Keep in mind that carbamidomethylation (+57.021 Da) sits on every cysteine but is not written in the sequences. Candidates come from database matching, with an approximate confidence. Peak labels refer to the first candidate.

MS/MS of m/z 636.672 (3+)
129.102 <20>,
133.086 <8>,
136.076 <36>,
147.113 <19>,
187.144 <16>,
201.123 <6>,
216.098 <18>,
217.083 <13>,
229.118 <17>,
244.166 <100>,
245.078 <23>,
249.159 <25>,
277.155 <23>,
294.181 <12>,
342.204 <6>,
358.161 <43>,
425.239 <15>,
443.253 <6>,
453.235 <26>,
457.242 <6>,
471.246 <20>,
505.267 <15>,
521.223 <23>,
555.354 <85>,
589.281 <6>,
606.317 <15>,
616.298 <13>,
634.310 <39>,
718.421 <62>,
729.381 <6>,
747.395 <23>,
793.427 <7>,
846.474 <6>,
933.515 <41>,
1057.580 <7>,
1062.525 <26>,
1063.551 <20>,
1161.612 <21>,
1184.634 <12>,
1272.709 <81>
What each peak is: 129.102 = y1-H2O; 136.076 = imm Y; 147.113 = y1; 201.123 = int DL-CO; 216.098 = int SQ; 217.083 = a2; 229.118 = int DL; 244.166 = y2; 245.078 = b2; 249.159 = int IY-CO; 277.155 = int IY; 342.204 = int DLI; 358.161 = b3; 443.253 = a4; 453.235 = b4-H2O; 471.246 = b4; 505.267 = int DLIY; 555.354 = y5; 606.317 = a5; 616.298 = b5-H2O; 634.310 = b5; 718.421 = y6; 729.381 = b6-H2O; 747.395 = b6; 846.474 = b7; 933.515 = y8; 1062.525 = b9; 1161.612 = y10
Peptide call: EDLIYIVESQYPTIPK (confidence 0.99)
Modifications: none
Calculated mass: 1906.9928 Da
Bonds covered: 12 of 15
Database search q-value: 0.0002
From protein: Midasin (LOC113494871, A0A7E5VLK3)
Measured neutral mass: 1906.994 Da
Residues the ladder does not order: E1-D2, P12-I14

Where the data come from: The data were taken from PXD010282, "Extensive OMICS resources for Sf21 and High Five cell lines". Species listed for the study: Spodoptera frugiperda and Trichoplusia ni. Proteins were subjected to digestion with trypsin. Multiply charged fragments may be listed at their singly charged m/z, since the data were charge-deconvoluted.